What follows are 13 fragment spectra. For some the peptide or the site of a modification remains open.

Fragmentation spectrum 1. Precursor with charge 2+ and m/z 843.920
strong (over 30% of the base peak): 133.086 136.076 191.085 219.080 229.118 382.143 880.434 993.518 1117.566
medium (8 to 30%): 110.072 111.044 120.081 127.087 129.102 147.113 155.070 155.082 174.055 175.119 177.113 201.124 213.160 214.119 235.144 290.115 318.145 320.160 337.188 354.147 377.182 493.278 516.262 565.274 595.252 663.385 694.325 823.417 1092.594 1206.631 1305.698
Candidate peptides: {"M(+15.99)AYVNVIGC(+57.02)GLGVW(+3.99)K": 0.90}
Molecular formula: C75H119N19O21S2
Observed mass: 1685.825 Da
Explained peaks: y1-H2O = 129.10; Y immonium = 136.08; y1 = 147.11; b2-CH4SO = 155.08; a2 = 191.09; internal VI = 213.16; internal VN = 214.12; b2 = 219.08; b3-CH4SO = 318.15; y2-NH3 = 320.16; y2 = 337.19; a3 = 354.15; internal YVN = 377.18; b3 = 382.14; y4 = 493.28; b5 = 595.25; y6 = 663.39; b6 = 694.33; y7 = 823.42; y8 = 880.43; y9 = 993.52; y10 = 1092.59; y11 = 1206.63; y12 = 1305.70

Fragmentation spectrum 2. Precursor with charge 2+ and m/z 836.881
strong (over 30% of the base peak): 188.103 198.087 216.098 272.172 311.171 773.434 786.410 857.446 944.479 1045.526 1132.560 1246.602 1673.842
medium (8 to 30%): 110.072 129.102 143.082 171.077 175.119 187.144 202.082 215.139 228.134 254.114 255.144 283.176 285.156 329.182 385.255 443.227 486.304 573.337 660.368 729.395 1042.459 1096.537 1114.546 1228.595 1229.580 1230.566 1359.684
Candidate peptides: {"NTLNSTSAGS(+79.97)SSTLPR": 0.98}
Molecular formula: C63H110N21O30P
Observed mass: 1671.747 Da
Explained peaks: y1 = 175.12; internal TL-CO = 187.14; a2 = 188.10; b2-H2O = 198.09; internal NS = 202.08; internal TL = 215.14; b2 = 216.10; internal LN = 228.13; y2-NH3 = 255.14; y2 = 272.17; b3-H2O = 311.17; b3 = 329.18; y3 = 385.26; b4 = 443.23; y4 = 486.30; y5 = 573.34; y6 = 660.37; y7-H3PO4 = 729.40; y8-H3PO4 = 786.41; y9-H3PO4 = 857.45; y10-H3PO4 = 944.48; y10 = 1042.46; y11-H3PO4 = 1045.53; y12-H3PO4 = 1132.56; y13-H3PO4 = 1246.60; y14-H3PO4 = 1359.68

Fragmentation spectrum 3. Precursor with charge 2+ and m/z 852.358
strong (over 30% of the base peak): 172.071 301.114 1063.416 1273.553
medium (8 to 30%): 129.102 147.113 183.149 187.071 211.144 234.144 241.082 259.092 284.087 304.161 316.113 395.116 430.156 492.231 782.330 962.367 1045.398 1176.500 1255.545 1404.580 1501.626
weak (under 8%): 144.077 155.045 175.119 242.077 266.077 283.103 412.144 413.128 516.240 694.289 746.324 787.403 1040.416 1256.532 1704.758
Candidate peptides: {"EAPPTDTEDTEPDER as its M+2 isotope": 0.70}
Observed mass: 1702.701 Da (M+2 peak)
Explained peaks: y1 = 175.12; y2 = 304.16; y4 = 516.24; y6 = 746.32; y12 = 1404.58; y13 = 1501.63

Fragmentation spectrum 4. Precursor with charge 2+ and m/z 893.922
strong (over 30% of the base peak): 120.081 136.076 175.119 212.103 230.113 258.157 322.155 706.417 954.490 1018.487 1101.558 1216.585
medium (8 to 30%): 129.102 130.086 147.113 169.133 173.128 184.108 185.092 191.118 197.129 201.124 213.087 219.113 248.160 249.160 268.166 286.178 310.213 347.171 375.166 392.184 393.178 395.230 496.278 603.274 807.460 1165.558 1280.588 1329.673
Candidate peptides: {"QTYIDFPLEELDM(+15.99)R as its M+1 isotope": 0.99}
Molecular formula: C79H120N18O27S
Observed mass: 1785.829 Da (M+1 peak)
Explained peaks: F immonium = 120.08; Y immonium = 136.08; y1 = 175.12; b2-H2O = 212.10; b2-NH3 = 213.09; b2 = 230.11; y2-CH4SO = 258.16; y2 = 322.16; b3-H2O = 375.17; internal YID = 392.18; b3 = 393.18; b5-H2O = 603.27; y8-CH4SO = 954.49; y8 = 1018.49; y9-CH4SO = 1101.56; y9 = 1165.56; y10-CH4SO = 1216.59; y10 = 1280.59; y11-CH4SO = 1329.67

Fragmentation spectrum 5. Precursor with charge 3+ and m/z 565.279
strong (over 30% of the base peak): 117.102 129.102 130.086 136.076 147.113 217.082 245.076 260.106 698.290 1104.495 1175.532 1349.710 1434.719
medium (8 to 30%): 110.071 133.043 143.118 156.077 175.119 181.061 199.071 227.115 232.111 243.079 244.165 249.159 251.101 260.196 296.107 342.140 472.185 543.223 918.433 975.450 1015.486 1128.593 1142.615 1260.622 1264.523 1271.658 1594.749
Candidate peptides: {"VC(+57.02)YETRPQAEEAIK": 0.90}
Molecular formula: C72H116N20O25S
Observed mass: 1692.815 Da
Explained peaks: y1-H2O = 129.10; y1-NH3 = 130.09; C(cam) immonium = 133.04; Y immonium = 136.08; y1 = 147.11; a2 = 232.11; b2 = 260.11; y2 = 260.20; y10 = 1142.62; y11 = 1271.66; y12 = 1434.72; y13 = 1594.75

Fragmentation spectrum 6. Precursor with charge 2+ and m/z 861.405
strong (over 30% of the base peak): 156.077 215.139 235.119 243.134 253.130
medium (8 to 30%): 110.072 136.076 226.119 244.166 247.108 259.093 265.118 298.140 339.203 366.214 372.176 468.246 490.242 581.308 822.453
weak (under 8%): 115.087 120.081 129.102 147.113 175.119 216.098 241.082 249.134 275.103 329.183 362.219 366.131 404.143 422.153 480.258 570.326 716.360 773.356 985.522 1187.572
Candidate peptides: {"IEEYSDYGAITNLPH": 0.99}
Molecular formula: C77H112N18O27
Observed mass: 1720.795 Da
Explained peaks: H immonium = 110.07; Y immonium = 136.08; y1 = 156.08; a2 = 215.14; internal TN = 216.10; y2-H2O = 235.12; internal EE-H2O = 241.08; b2 = 243.13; y2 = 253.13; internal EE = 259.09; internal ITN = 329.18; internal YSD = 366.13; y3 = 366.21; b3 = 372.18; internal EEY-H2O = 404.14; internal EEY = 422.15; y4 = 480.26; y5 = 581.31; y8 = 822.45; y11 = 1187.57

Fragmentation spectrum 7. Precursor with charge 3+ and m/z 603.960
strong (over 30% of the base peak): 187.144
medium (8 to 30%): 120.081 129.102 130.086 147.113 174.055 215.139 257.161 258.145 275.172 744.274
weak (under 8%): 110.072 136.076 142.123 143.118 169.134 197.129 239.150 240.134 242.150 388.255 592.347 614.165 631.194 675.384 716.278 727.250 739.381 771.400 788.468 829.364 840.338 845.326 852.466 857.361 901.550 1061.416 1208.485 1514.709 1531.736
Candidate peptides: {"TLW(+31.99)C(+57.02)DHLIM(+15.99)GFIQK": 0.85}
Molecular formula: C81H124N20O23S2
Observed mass: 1808.858 Da
Explained peaks: H immonium = 110.07; F immonium = 120.08; y1-H2O = 129.10; y1-NH3 = 130.09; y1 = 147.11; a2 = 187.14; b2-H2O = 197.13; b2 = 215.14; internal IQ = 242.15; y2-H2O = 257.16; y2-NH3 = 258.15; y2 = 275.17; y3 = 388.26; y5 = 592.35; internal W(+31.99)C(+57.02)DH = 631.19; y6-CH4SO = 675.38; y6 = 739.38; y7-CH4SO = 788.47; b6 = 845.33; y7 = 852.47; y8-CH4SO = 901.55; y12-CH4SO = 1531.74

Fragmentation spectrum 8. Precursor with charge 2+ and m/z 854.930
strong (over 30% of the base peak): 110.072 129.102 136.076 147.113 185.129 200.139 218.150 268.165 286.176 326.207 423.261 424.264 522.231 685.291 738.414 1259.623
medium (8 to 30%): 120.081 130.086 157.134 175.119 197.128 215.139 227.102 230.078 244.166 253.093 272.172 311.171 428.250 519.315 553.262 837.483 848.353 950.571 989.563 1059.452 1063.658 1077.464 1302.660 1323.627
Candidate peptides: {"(+27.99)-IQHDYYGTAISTLAK": 0.55}
Observed mass: 1707.845 Da
Explained peaks: H immonium = 110.07; y1-H2O = 129.10; y1-NH3 = 130.09; Y immonium = 136.08; y1 = 147.11; y2-H2O = 200.14; y2 = 218.15; internal TAI-H2O = 268.17; internal TAI = 286.18; y5 = 519.32; b4 = 522.23; b5 = 685.29; b6 = 848.35; b9-H2O = 1059.45; b9 = 1077.46; y12 = 1302.66

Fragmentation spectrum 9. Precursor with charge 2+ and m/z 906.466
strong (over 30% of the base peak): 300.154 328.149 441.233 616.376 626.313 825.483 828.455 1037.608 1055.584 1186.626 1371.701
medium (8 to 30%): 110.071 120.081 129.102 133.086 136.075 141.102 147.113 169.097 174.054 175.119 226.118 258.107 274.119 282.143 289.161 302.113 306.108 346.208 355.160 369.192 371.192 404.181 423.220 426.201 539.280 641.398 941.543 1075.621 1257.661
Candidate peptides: {"(+27.99)-EGLINAMNIPDLTIGGR": 0.85}
Molecular formula: C77H130N22O26S
Observed mass: 1810.917 Da
Explained peaks: y1 = 175.12; y3 = 289.16; a3 = 300.15; b3 = 328.15; b4-H2O = 423.22; b4 = 441.23; y6 = 616.38; b6 = 626.31; y8 = 828.46; y9 = 941.54; y10 = 1055.58; y11 = 1186.63; y12 = 1257.66; y13 = 1371.70

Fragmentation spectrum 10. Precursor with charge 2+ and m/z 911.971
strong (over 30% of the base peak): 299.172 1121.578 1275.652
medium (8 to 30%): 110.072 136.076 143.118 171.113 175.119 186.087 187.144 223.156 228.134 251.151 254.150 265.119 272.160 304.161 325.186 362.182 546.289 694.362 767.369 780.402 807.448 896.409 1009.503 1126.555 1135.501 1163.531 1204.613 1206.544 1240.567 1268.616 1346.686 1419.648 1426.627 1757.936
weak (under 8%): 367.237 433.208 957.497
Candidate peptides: {"LGQLAAM(+15.99)PMLNYTVQR as its M+1 isotope": 0.85}
Molecular formula: C79H132N22O23S2
Observed mass: 1821.927 Da (M+1 peak)
Explained peaks: Y immonium = 136.08; a2 = 143.12; b2 = 171.11; y1 = 175.12; b3 = 299.17; y6 = 780.40; y9 = 1121.58; y10-CH4SO = 1204.61; y10 = 1268.62; y11-CH4SO = 1275.65; y12-CH4SO = 1346.69

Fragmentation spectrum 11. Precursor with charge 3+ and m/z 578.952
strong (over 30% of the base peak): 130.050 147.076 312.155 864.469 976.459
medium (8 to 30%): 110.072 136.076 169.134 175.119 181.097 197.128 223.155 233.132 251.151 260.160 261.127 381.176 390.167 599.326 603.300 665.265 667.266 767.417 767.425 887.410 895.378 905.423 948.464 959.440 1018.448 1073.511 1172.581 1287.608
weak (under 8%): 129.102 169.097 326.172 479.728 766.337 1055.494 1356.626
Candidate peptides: {"HITNHSTNAPVDSTLQ": 0.99}
Molecular formula: C72H115N23O27
Observed mass: 1733.834 Da
Explained peaks: H immonium = 110.07; y1-NH3 = 130.05; y1 = 147.08; internal AP = 169.10; internal PV-CO = 169.13; internal PV = 197.13; a2 = 223.16; b2 = 251.15; y2 = 260.16; internal PVD = 312.16; b9-H2O^2 = 479.73; b5 = 603.30; b8-H2O = 887.41; b8 = 905.42; a9 = 948.46; b9-NH3 = 959.44; b9 = 976.46; b10-H2O = 1055.49; b10 = 1073.51; b11 = 1172.58; b12 = 1287.61; b13-H2O = 1356.63

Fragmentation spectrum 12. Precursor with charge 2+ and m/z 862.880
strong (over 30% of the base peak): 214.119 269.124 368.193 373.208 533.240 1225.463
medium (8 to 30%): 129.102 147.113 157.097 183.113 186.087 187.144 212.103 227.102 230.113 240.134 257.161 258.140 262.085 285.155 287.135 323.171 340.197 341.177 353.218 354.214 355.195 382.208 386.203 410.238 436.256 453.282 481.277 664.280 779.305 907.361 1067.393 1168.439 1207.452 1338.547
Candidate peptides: {"VGGATIGTC(+57.02)QDMC(+57.02)PEK as its M+1 isotope": 0.99}
Molecular formula: C68H114N20O26S3
Observed mass: 1723.745 Da (M+1 peak)
Explained peaks: a2 = 129.10; y1 = 147.11; b2 = 157.10; internal GGA = 186.09; internal GAT-H2O = 212.10; b3 = 214.12; internal PE = 227.10; internal GAT = 230.11; a4 = 257.16; internal TC(+57.02) = 262.09; b4 = 285.16; internal GGAT = 287.14; y3-H2O = 355.20; b5-H2O = 368.19; y3 = 373.21; b5 = 386.20; b6-H2O = 481.28; y4 = 533.24; y5 = 664.28; y6 = 779.31; y7 = 907.36; y8 = 1067.39; y9 = 1168.44; y10-H2O = 1207.45; y10 = 1225.46; y11 = 1338.55

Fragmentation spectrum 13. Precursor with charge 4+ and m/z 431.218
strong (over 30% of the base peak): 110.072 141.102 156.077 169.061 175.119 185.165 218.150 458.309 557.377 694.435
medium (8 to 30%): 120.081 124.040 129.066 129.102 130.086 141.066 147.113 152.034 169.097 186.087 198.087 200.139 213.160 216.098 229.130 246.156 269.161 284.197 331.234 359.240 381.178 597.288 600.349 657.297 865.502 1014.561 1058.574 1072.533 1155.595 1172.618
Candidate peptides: {"GQPAPPAHHGPTTGFLH": 0.60}
Observed mass: 1720.843 Da
Explained peaks: H immonium = 110.07; F immonium = 120.08; y1 = 156.08; b2-NH3 = 169.06; b2 = 186.09; y2 = 269.16; internal PPAHHG = 597.29

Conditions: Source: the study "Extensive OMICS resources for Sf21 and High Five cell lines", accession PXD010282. Organisms in this study: Spodoptera frugiperda and Trichoplusia ni. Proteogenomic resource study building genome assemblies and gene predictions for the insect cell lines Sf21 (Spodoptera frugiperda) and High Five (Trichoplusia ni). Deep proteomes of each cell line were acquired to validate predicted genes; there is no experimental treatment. Peptides were produced with trypsin as the protease. These are deconvoluted peaks, so an ion of higher charge, the precursor included, can appear at its 1+ m/z.